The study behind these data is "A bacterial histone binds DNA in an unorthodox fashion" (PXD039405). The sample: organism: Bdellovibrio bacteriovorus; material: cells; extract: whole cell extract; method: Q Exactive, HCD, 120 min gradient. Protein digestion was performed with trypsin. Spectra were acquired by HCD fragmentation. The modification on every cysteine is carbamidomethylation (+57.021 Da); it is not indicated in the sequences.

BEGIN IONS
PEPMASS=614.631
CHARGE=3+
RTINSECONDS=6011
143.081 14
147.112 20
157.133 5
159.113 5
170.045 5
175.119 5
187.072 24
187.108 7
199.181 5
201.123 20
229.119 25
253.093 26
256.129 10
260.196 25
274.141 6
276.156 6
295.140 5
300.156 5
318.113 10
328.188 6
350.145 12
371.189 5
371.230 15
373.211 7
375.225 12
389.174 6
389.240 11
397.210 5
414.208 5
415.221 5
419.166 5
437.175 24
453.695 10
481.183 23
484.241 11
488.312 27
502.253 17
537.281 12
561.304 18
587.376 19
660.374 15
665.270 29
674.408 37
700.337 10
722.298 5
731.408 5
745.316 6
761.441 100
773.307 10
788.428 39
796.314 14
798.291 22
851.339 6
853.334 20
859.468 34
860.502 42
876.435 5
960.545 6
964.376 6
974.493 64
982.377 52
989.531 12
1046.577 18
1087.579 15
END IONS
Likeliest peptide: SPHDPMMGEVSSVVEIK
Estimated confidence: 99%
Other candidates: nothing close
Modified residues: none; Backbone bonds with an ion: 12 of 16; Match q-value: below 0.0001; Protein: Transcriptional regulator (B9G79_03850, A0A1Z3N5J7); Precursor neutral mass: 1840.871 Da; Residues whose order the peaks leave open: S1-D4, P5-M6
Ion assignments: y1 147.112, VS-28 internal 159.113, GE internal 187.072, VS internal 187.108, EV-28 internal 201.123, EV internal 229.119, HD internal 253.093, VSS-18 internal 256.129, y2 260.196, VSS internal 274.141, MGE internal 318.113, VVE internal 328.188, PHD internal 350.145, y3-18 371.230, VSSV internal 373.211, y3 389.240, SVVE internal 415.221, b4-18 419.166, b4 437.175, HDPM internal 481.183, y4 488.312, y5 587.376, b6 665.270, y6 674.408, y7 761.441, b7 796.314, b8 853.334, y8 860.502, b9-18 964.376, b9 982.377, y10 1046.577
Looks chimeric with: AALDAGAVWVEK [z=2] - b2 143.081, y2 276.156, y3 375.225, y4 561.304, y5 660.374, y6 731.408, y7 788.428, y8 859.468, y9 974.493, y10 1087.579